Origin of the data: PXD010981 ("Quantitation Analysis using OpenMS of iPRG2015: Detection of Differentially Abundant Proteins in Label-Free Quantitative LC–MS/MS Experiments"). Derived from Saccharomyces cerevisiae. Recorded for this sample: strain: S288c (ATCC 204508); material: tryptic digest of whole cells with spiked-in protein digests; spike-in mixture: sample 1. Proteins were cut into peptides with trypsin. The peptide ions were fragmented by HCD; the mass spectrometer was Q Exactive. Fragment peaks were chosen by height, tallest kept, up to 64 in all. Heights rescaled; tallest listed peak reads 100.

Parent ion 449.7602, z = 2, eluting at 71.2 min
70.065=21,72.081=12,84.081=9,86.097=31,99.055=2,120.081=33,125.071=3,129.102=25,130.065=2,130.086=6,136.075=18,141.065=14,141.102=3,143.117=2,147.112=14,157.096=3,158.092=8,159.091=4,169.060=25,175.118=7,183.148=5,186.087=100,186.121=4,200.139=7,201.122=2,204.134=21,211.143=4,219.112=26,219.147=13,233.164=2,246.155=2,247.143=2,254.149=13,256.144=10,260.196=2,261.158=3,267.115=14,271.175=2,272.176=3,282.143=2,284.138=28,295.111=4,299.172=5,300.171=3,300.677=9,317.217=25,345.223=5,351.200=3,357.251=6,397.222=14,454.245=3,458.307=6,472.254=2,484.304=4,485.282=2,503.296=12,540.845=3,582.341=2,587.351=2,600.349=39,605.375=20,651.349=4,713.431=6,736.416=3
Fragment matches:
mz,ion
147.112,y(1)
204.134,y(2)
317.217,y(3)
503.296,y(4)
600.349,y(5)
300.677,y(5)++
713.431,y(6)
186.087,b(2)
299.172,b(3)
129.102,y(1)-H2O
130.086,y(1)-NH3
186.121,y(2)-H2O
485.282,y(4)-H2O
169.060,b(2)-NH3
282.143,b(3)-NH3
158.092,a(2)
271.175,a(3)
183.148,int LP-CO
211.143,int LP
256.144,int PW-CO
272.176,int WL-CO
284.138,int PW
300.171,int WL
397.222,int LPW
454.245,int PWLG
70.065,imm P
84.081,imm K-NH3
86.097,imm L/I
159.091,imm W
Best match: ANLPWLGK - near certain
Calculated monoisotopic mass: 897.5072 Da
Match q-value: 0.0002
Protein: 26S proteasome regulatory subunit RPN2 (RPN2, P32565)
Taxon: Saccharomyces cerevisiae
Precursor neutral mass: 897.506 Da